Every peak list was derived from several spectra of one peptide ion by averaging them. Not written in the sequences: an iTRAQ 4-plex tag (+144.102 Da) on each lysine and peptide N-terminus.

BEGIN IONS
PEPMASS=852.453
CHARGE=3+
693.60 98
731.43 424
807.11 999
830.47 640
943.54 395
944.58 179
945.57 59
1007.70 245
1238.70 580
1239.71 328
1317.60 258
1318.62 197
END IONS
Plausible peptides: {"RM[Oxidation]PTFFETFPVVLVDGDGIVR": "90%"}
PTMs: oxidation on M2; Chemical formula: C115[13C]3H183N28[15N]O32S; Matched intensity: 93%
Peak labels: 693.60 = y13++; 731.43 = y7; 807.11 = b12++; 830.47 = y8; 943.54 = y9; 944.58 = y9 M+1; 1238.70 = y12; 1239.71 = y12 M+1; 1317.60 = b9; 1318.62 = b9 M+1

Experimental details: The material is from Arabidopsis thaliana. Fragmentation was done with CID. Fragment tolerance: 0.5 m/z.